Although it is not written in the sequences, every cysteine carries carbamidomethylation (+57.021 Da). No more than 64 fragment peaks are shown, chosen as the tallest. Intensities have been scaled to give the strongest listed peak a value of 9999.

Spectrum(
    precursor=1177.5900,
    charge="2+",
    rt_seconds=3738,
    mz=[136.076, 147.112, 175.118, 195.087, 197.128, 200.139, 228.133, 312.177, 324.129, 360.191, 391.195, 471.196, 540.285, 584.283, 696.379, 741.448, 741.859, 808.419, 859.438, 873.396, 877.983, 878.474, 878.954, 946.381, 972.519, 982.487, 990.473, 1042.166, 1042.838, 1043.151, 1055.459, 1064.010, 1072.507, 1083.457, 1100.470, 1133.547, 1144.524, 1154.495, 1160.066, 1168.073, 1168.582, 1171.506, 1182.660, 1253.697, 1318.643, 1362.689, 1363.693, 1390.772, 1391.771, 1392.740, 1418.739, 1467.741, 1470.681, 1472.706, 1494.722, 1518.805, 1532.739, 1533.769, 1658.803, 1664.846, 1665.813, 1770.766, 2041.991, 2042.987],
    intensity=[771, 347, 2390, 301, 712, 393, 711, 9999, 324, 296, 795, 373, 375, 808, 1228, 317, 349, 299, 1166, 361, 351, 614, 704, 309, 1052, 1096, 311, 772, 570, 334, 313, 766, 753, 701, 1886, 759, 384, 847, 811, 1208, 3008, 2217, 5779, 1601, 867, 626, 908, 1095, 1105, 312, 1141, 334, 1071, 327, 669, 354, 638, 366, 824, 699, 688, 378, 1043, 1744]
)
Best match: NLYSQDNQHAPLLYGVLDHR picked at isotope +1
Assignment confidence: 90%
Elemental formula: C104H157N31O32
Monoisotopic mass: 2352.1611 Da
Intensity explained: 66%
Backbone bonds with an ion: 12 of 19
Observed mass: 2353.165 Da (M+1 peak)
Order not fixed by the main ion series: N1-L2, S4-N7, P11-L12, G15-V16, L17-D18
Marked peaks:
y(2) 312.18
y(10) 1182.66
prec-NH3++ 1168.58
y(1) 175.12
b(10) 1171.51
b(9) 1100.47
b(18) iso1 2042.99
y(11) 1253.70
y(6) 696.38
prec-H2O++ 1168.07
y(7) 859.44
y(12) iso1 1391.77
y(12) 1390.77
y(8) 972.52
b(18) 2041.99
b(10)-NH3 1154.50
b(3) 391.20
immonium Y 136.08
b(2) 228.13
b(9)-NH3 1083.46
b(13) 1494.72
a(2) 200.14
y(4) 540.29
y(13) 1518.81
b(8)-NH3 946.38
y(14)-NH3++ 808.42

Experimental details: The origin of the sample is Homo sapiens. Sample conditions: run type: fraction series; strain: HEK293; material: cells; dose: 1 mg peptide; fraction: 04. enzyme=trypsin. Dissociation method: HCD.